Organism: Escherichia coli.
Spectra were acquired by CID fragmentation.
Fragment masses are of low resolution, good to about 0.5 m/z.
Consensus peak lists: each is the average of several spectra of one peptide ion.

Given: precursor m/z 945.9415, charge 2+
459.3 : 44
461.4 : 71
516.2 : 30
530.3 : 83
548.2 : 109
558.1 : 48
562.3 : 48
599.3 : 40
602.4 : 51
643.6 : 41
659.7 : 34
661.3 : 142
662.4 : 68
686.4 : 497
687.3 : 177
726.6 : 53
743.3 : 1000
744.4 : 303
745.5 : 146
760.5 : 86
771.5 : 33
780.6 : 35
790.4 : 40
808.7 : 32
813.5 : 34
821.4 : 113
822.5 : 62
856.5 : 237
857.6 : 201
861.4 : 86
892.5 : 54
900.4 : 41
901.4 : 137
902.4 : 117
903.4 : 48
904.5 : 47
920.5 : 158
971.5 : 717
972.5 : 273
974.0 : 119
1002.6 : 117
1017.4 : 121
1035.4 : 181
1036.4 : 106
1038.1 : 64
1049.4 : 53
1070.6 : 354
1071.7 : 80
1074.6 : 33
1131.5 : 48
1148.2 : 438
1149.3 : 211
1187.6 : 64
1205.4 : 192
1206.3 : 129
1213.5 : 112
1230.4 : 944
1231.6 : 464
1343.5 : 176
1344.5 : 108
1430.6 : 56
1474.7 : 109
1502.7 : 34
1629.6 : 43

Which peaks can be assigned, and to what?
461.4 = y4+, 686.4 = y6+, 743.3 = y7+, 856.5 = y8+, 971.5 = y9+, 1070.6 = y10+, 1230.4 = y11+, 1343.5 = y12+, 1474.7 = y13+, 548.2 = b5+, 661.3 = b6+, 821.4 = b7+, 920.5 = b8+, 1035.4 = b9+, 1148.2 = b10+, 1205.4 = b11+, 1430.6 = b13+, 1629.6 = b15+, 1213.5 = y11-NH3+, 530.3 = b5-H2O+, 1017.4 = b9-H2O+, 1187.6 = b11-H2O+, 892.5 = a8+, 662.4 = b6+ 13C, 687.3 = y6+ 13C, 744.4 = y7+ 13C, 822.5 = b7+ 13C, 972.5 = y9+ 13C, 1036.4 = b9+ 13C, 1071.7 = y10+ 13C, 1149.3 = b10+ 13C, 1206.3 = b11+ 13C, 1231.6 = y11+ 13C, 1344.5 = y12+ 13C

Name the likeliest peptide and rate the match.
VAMDMIC(cam)VDLGPQAQDK
Match confidence: 99%

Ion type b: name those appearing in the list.
b5, b6, b7, b8, b9, b10, b11, b13 and b15.

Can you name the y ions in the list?
y4, y6, y7, y8, y9, y10, y11, y12 and y13.